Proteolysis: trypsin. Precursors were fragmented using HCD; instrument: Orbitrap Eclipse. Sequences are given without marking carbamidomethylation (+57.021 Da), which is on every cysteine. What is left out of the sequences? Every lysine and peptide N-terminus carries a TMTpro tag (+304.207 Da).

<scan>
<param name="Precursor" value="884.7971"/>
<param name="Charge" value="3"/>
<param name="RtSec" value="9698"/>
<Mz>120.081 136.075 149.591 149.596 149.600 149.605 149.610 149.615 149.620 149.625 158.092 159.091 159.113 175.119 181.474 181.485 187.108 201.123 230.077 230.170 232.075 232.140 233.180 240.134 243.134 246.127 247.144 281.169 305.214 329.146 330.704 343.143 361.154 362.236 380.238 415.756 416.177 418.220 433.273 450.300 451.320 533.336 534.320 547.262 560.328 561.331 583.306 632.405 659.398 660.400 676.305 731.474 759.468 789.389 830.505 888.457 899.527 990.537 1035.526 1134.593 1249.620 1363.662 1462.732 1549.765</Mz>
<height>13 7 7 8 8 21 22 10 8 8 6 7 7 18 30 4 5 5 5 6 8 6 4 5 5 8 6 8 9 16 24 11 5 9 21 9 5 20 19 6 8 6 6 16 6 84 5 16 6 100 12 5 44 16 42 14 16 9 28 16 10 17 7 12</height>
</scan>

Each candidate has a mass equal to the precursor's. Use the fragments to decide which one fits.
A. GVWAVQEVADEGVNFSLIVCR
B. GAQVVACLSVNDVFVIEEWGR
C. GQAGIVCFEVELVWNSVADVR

Choice B (GAQVVACLSVNDVFVIEEWGR). Count the b and y ions that match: 2 for A, 20 for B and 5 for C.

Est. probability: 99%
Peak identities: {"imm(F)": 120.081, "y1-NH3": 158.092, "imm(W)": 159.091, "int SV-CO": 159.113, "y1": 175.119, "int SV": 187.108, "int LS": 201.123, "int ND": 230.077, "int AC": 232.075, "y2": 232.140, "int IE": 243.134, "int VF": 247.144, "whole tag": 305.214, "int VND": 329.146, "int CLS-H2O": 343.143, "int CLS": 361.154, "b1": 362.236, "int SVND": 416.177, "y3": 418.220, "b2": 433.273, "a3": 533.336, "y4": 547.262, "b3": 561.331, "a4": 632.405, "b4": 660.400, "y5": 676.305, "a5": 731.474, "b5": 759.468, "y6": 789.389, "b6": 830.505, "y7": 888.457, "b7": 990.537, "y8": 1035.526, "y9": 1134.593, "y10": 1249.620, "y11": 1363.662, "y12": 1462.732, "y13": 1549.765}